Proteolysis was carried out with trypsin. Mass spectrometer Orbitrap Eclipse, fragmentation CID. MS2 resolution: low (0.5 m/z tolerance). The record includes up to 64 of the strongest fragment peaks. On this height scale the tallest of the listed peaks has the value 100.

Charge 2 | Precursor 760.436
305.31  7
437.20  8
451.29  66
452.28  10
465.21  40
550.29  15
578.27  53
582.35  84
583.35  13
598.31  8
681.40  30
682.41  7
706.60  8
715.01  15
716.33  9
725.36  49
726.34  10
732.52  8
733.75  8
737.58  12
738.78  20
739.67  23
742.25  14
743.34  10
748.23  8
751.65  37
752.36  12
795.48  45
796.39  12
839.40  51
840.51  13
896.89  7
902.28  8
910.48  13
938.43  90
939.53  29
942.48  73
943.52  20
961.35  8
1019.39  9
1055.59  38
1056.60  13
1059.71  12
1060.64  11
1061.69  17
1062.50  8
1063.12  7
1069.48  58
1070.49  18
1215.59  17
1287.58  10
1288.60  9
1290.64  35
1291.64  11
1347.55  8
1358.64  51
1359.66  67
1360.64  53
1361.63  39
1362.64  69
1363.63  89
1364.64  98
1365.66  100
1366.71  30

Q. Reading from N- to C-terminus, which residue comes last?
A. Lysine, symbol K.

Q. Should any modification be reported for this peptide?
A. Yes. On the peptide: a TMTpro tag on the N-terminus, carbamidomethylation on C1 and a TMTpro tag on K7.

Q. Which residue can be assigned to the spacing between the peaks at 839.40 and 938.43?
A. That is a gap of 99.03, so it matches valine (V) (residue mass 99.07).

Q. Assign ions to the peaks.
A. 451.29: y1, 582.35: y2, 681.40: y3, 795.48: y4, 942.48: y5, 1055.59: y6, 465.21: b1, 578.27: b2, 725.36: b3, 839.40: b4, 938.43: b5, 1069.48: b6, 437.20: a1, 550.29: a2, 910.48: a5, 751.65: prec-H2O++, 452.28: y1 13C, 583.35: y2 13C, 682.41: y3 13C, 726.34: b3 13C, 796.39: y4 13C, 840.51: b4 13C, 939.53: b5 13C, 943.52: y5 13C, 1056.60: y6 13C, 1070.49: b6 13C

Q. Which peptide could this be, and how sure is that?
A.
* (tmtpro)-C(cam)IFNVMK(tmtpro) (confident)

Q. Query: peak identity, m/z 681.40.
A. Peak m/z 681.40 -> y3: the last 3 residues (VMK), charge 1+.

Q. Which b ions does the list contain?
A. b1, b2, b3, b4, b5 and b6.

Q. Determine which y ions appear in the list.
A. y1, y2, y3, y4, y5 and y6.

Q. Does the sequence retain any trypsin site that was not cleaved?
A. None present.